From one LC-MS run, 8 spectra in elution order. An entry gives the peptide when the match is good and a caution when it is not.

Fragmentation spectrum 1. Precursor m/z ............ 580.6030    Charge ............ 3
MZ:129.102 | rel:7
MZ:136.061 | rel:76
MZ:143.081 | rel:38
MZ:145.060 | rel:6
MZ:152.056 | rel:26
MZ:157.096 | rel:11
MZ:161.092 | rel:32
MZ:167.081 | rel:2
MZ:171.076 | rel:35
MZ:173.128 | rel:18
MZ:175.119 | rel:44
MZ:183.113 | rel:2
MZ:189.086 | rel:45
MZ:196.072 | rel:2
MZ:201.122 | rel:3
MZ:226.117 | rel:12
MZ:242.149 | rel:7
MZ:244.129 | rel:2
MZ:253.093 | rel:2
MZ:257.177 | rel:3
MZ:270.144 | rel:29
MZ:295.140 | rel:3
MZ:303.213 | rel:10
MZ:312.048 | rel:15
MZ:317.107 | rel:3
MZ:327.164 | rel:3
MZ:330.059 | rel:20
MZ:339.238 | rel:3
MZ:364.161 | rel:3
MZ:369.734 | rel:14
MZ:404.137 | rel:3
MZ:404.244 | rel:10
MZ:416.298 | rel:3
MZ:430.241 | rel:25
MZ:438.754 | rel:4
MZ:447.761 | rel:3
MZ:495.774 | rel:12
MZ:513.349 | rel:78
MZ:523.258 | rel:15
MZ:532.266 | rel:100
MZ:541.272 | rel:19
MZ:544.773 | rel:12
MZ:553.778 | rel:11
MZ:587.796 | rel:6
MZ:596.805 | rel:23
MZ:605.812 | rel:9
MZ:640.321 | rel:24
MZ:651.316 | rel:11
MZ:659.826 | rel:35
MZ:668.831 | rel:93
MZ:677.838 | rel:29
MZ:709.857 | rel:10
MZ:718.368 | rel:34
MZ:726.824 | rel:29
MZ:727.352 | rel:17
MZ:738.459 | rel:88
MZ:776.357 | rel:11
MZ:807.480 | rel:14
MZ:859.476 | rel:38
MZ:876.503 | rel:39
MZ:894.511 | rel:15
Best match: STVGSSDNSS[Phospho]PQPLKR, very strong
Modified residues: phosphorylation on S10
Mass error: -0.9 ppm
Bond coverage: 7 of 15
Species: Homo sapiens
Peaks accounted for:
- 175.119: y1
- 303.213: y2
- 416.298: y3
- 513.349: y4
- 257.177: y4^2
- 738.459: y6
- 369.734: y6^2
- 726.824: y13^2
- 776.357: y14^2
- 189.086: b2
- 807.480: y7-H3PO4
- 404.244: y7-H3PO4^2
- 894.511: y8-H3PO4
- 447.761: y8-H3PO4^2
- 605.812: y11-H3PO4^2
- 677.838: y13-H3PO4^2
- 171.076: b2-H2O
- 270.144: b3-H2O
- 327.164: b4-H2O
- 161.092: a2
- 129.102: internal VG-CO
- 145.060: internal GS
- 157.096: internal VG
- 173.128: internal TV-CO
- 183.113: internal TV-H2O
- 201.122: internal TV
- 226.117: internal PQ
- 244.129: internal VGS
- 317.107: internal SDN
- 339.238: internal PLK
- 404.137: internal SSDN

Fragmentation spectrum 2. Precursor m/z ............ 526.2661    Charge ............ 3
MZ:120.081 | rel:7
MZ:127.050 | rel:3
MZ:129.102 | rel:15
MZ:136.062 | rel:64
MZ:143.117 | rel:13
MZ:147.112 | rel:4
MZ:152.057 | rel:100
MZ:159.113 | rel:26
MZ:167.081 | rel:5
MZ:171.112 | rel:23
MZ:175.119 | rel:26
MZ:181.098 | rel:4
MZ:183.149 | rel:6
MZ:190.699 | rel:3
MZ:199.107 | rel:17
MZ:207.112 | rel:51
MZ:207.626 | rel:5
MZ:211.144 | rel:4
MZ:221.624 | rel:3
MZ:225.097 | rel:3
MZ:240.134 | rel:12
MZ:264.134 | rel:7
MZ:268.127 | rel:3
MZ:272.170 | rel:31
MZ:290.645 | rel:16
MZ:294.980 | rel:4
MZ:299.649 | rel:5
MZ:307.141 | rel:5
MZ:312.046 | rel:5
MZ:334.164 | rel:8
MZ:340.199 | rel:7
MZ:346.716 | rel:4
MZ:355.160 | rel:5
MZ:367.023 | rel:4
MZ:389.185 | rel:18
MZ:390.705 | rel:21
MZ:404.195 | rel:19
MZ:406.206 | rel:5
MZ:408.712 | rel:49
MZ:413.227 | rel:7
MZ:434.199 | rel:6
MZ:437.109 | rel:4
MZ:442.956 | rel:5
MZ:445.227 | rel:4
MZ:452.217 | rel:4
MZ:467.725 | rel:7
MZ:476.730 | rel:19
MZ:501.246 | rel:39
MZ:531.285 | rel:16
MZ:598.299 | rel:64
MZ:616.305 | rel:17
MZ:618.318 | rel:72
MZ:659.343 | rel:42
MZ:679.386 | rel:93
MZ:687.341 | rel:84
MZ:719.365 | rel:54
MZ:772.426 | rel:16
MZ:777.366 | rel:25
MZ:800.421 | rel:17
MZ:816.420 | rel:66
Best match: RSPTSSAIPLQS[Phospho]PR, strong
Modified residues: phosphorylation on S12
Mass error: -0.3 ppm
Bond coverage: 6 of 13
Species: Homo sapiens
Peaks accounted for:
- 175.119: y1
- 272.170: y2
- 777.366: y6
- 389.185: y6^2
- 221.624: b4^2
- 616.305: b6
- 687.341: b7
- 800.421: b8
- 679.386: y6-H3PO4
- 340.199: y6-H3PO4^2
- 598.299: b6-H2O
- 299.649: b6-H2O^2
- 659.343: a7
- 772.426: a8

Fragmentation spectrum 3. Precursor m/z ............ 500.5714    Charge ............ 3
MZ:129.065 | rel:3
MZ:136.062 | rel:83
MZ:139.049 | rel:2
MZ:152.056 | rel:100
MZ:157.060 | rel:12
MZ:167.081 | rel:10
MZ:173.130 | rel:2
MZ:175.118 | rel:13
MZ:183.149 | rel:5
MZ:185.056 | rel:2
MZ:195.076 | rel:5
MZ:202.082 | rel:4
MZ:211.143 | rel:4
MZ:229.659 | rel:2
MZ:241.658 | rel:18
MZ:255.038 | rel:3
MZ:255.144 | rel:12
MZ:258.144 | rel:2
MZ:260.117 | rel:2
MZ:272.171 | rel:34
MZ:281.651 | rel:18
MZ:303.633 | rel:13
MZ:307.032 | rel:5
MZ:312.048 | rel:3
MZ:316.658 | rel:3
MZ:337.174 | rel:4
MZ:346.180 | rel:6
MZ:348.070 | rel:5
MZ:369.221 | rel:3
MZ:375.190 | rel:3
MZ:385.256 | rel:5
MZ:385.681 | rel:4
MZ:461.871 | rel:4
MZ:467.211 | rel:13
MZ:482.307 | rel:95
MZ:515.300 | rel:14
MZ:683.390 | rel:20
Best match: SS[Phospho]PQHSLSNPLPR, moderate; else S[Phospho]SPQHSLSNPLPR, very weak
Species: Homo sapiens
Peaks accounted for (best match):
- 175.118: y1
- 272.171: y2
- 385.256: y3
- 482.307: y4
- 241.658: y4^2
- 683.390: y6
- 255.038: b2
- 255.144: y2-NH3
- 157.060: b2-H3PO4
- 260.117: b5-H3PO4^2
- 303.633: b6-H3PO4^2
- 183.149: internal PL-CO
- 202.082: internal SN
- 211.143: internal PL

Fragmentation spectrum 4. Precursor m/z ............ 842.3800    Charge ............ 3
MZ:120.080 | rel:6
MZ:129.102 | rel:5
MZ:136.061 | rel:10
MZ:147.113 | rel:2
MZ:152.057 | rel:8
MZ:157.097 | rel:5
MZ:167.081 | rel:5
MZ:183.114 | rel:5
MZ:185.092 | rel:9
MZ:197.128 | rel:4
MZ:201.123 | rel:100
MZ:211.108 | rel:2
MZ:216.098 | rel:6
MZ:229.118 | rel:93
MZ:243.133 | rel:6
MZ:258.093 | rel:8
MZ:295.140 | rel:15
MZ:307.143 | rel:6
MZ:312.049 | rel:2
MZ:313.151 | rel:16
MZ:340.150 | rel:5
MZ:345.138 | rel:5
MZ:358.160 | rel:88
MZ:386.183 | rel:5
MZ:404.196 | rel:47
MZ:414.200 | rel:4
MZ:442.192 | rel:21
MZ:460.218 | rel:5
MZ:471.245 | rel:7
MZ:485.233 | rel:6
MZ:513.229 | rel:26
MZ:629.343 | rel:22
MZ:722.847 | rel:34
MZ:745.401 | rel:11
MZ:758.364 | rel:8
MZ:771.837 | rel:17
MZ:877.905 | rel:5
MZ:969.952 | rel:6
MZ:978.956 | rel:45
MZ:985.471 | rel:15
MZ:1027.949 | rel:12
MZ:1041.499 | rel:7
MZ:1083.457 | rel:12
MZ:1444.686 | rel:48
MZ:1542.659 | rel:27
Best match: DLELPSQEAPSFQGTES[Phospho]PKPC[Carbamidomethyl]K, strong; else DLELPSQEAPSFQGT[Phospho]ESPKPC[Carbamidomethyl]K, very weak
Modified residues: phosphorylation on S17 and carbamidomethylation on C21
Mass error: -0.4 ppm
Bond coverage: 9 of 21
Species: Homo sapiens
Peaks accounted for (best match):
- 147.113: y1
- 307.143: y2
- 404.196: y3
- 629.343: y5
- 1083.457: y9
- 1542.659: y13
- 771.837: y13^2
- 1027.949: y18^2
- 229.118: b2
- 358.160: b3
- 471.245: b4
- 129.102: y1-H2O
- 386.183: y3-H2O
- 985.471: y9-H3PO4
- 1444.686: y13-H3PO4
- 722.847: y13-H3PO4^2
- 758.364: y14-H3PO4^2
- 978.956: y18-H3PO4^2
- 211.108: b2-H2O
- 340.150: b3-H2O
- 201.123: a2
- 157.097: internal PS-CO
- 167.081: internal PS-H2O
- 185.092: internal PS
- 216.098: internal SQ
- 243.133: internal LE
- 258.093: internal PC[Carbamidomethyl]
- 295.140: internal PSQ-H2O
- 313.151: internal PSQ
- 345.138: internal SQE
- 442.192: internal PSQE
- 460.218: internal PSFQ
- 513.229: internal PSQEA
- 120.080: imm(F)

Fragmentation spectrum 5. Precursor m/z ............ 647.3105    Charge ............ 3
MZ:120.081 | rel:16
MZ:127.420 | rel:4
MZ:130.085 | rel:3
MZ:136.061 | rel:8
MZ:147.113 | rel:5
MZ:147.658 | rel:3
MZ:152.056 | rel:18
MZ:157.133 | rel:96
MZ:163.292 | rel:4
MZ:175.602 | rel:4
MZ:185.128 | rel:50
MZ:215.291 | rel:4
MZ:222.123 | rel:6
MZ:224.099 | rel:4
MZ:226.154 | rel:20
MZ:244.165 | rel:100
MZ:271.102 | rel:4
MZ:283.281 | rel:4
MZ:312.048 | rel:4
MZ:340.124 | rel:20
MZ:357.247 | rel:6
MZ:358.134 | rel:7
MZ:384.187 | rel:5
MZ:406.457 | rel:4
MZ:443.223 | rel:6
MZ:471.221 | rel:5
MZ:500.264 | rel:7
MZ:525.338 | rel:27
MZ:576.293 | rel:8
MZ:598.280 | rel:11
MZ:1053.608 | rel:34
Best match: ALSSGGSITS[Phospho]PPLS[Phospho]PALPK, very weak; else ALSSGGS[Phospho]ITSPPLS[Phospho]PALPK, very weak; else ALSS[Phospho]GGSITSPPLS[Phospho]PALPK, very weak; else ALS[Phospho]SGGSITSPPLS[Phospho]PALPK, very weak
Peaks accounted for (best match):
- 147.113: y1
- 244.165: y2
- 357.247: y3
- 525.338: y5
- 500.264: y9^2
- 185.128: b2
- 130.085: y1-NH3
- 226.154: y2-H2O
- 443.223: y8-NH3^2
- 157.133: a2

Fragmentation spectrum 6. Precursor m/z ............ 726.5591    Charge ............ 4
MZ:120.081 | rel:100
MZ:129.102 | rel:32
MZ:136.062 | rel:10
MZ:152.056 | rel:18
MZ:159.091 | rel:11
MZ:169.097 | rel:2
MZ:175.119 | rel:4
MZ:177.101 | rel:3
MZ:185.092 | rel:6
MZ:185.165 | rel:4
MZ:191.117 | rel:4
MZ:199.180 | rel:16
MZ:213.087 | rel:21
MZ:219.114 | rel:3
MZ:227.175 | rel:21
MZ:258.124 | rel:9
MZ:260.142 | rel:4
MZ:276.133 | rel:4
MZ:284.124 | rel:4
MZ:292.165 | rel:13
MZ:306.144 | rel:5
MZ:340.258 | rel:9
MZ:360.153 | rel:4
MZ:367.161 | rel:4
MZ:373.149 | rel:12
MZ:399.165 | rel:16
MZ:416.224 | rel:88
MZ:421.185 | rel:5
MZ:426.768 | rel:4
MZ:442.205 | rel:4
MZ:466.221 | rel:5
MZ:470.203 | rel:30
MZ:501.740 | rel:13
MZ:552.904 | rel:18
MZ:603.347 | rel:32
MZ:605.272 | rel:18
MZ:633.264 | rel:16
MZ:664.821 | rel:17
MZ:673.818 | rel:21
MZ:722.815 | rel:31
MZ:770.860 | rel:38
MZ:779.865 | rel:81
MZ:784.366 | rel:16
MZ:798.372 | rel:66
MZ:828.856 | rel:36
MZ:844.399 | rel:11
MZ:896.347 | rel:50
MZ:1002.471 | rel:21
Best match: MKT[Phospho]PADTGFAFPDWAYKPESS[Phospho]PGSR, moderate; else MKT[Phospho]PADTGFAFPDWAYKPES[Phospho]SPGSR, very weak; else MKTPADT[Phospho]GFAFPDWAYKPESS[Phospho]PGSR, very weak
Species: Homo sapiens
Peaks accounted for (best match):
- 175.119: y1
- 416.224: y4
- 896.347: y8
- 722.815: y12^2
- 828.856: y14^2
- 552.904: y14^3
- 260.142: b2
- 798.372: y8-H3PO4
- 673.818: y12-H3PO4^2
- 779.865: y14-H3PO4^2
- 784.366: b8-H3PO4
- 466.221: b9-H3PO4^2
- 1002.471: b10-H3PO4
- 501.740: b10-H3PO4^2
- 169.097: internal PA
- 185.092: internal PD-CO
- 191.117: internal FA-CO
- 213.087: internal PD
- 219.114: internal FA
- 258.124: internal WA
- 276.133: internal GFA
- 284.124: internal PAD
- 292.165: internal YK
- 306.144: internal TGF
- 360.153: internal FPD
- 373.149: internal DWA
- 399.165: internal PDW
- 421.185: internal WAY
- 470.203: internal PDWA
- 633.264: internal PDWAY
- 120.081: imm(F)
- 159.091: imm(W)

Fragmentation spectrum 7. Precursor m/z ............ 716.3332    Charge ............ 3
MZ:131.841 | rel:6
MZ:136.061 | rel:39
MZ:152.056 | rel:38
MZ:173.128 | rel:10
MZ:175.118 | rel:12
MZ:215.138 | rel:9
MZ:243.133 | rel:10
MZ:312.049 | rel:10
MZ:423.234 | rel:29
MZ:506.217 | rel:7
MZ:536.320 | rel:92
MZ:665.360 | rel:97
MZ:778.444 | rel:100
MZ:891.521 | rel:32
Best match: LSGQNAMGS[Phospho]QDSLLEITFR, weak; else LS[Phospho]GQNAMGSQDSLLEITFR, very weak; else LSGQNAMGSQDS[Phospho]LLEITFR, very weak
Species: Homo sapiens
Peaks accounted for (best match):
- 175.118: y1
- 423.234: y3
- 536.320: y4
- 665.360: y5
- 778.444: y6
- 891.521: y7
- 173.128: a2
- 215.138: internal IT
- 243.133: internal LE

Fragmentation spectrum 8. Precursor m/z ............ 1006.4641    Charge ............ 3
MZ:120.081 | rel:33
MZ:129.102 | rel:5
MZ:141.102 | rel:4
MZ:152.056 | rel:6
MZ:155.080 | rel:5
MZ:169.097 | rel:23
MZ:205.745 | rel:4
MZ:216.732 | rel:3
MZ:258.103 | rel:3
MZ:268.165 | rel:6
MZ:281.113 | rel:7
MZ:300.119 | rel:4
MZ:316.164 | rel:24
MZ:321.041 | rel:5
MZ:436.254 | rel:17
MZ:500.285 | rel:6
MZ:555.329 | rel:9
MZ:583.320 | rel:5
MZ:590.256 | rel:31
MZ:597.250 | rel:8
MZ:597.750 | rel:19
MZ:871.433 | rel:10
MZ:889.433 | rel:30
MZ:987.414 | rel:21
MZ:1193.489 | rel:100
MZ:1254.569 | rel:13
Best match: QEPSS[Phospho]PPLAPGLPAFLAAPGTTSC[Carbamidomethyl]PEC[Carbamidomethyl]GK, weak; else QEPS[Phospho]SPPLAPGLPAFLAAPGTTSC[Carbamidomethyl]PEC[Carbamidomethyl]GK, very weak
Peaks accounted for (best match):
- 590.256: y5
- 1193.489: y11
- 597.250: y11^2
- 258.103: b2
- 987.414: b9
- 1254.569: b12
- 129.102: y1-H2O
- 889.433: b9-H3PO4
- 141.102: internal AP-CO
- 155.080: internal PG
- 169.097: internal AP
- 268.165: internal PGL
- 316.164: internal PAF
- 436.254: internal PLAPG
- 500.285: internal PAFLA
- 583.320: internal PGLPAF
- 120.081: imm(F)

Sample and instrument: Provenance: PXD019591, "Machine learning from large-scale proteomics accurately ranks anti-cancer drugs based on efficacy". The sample is from Homo sapiens. Protease for the digest: trypsin. The instrument was Q Exactive Plus.